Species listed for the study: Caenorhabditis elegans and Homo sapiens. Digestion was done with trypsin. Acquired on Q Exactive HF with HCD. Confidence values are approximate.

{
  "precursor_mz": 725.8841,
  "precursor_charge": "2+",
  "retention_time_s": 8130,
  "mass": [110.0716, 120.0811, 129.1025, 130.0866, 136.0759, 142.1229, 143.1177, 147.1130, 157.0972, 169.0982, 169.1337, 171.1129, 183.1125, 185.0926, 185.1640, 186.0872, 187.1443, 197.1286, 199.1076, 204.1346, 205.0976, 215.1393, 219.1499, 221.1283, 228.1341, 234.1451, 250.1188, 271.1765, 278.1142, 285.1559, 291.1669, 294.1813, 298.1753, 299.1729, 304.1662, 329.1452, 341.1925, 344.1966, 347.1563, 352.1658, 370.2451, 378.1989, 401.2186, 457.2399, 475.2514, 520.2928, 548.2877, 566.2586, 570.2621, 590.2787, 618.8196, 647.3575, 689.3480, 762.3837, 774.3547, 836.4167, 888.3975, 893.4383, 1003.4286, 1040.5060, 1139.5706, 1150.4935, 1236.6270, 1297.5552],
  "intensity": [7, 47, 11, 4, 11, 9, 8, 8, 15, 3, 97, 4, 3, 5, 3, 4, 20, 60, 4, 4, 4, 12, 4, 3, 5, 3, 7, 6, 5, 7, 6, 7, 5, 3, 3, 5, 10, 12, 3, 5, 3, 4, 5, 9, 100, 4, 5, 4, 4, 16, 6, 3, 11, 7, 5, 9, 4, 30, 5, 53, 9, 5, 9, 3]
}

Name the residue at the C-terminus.
Lysine, written K.

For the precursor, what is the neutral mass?
It comes to 1449.754 Da, via (m/z − 1.00728) × 2.

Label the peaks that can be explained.
y1 147.1130; y2 234.1451; y3 291.1669; y4 378.1989; y5 475.2514; y6 590.2787; y7 689.3480; y8 836.4167; y9 893.4383; y10 1040.5060; y11 1139.5706; y12 1236.6270; y12++ 618.8196; b2 215.1393; y1-H2O 129.1025; y1-NH3 130.0866; y5-H2O 457.2399; b2-H2O 197.1286; b3-H2O 294.1813; a2 187.1443; int(PS-CO) 157.0972; int(TP-CO) 171.1129; int(PS) 185.0926; int(TP) 199.1076; int(FG) 205.0976; int(TPV) 298.1753; int(VFG) 304.1662; int(PSGS) 329.1452; int(PVF) 344.1966; int(FGF) 352.1658; int(PVFG) 401.2186; int(PVFGF) 548.2877; int(PVFGFV) 647.3575; imm(F) 120.0811

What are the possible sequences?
{"ITPVFGFVDPSGSK": "almost certain, 99%"}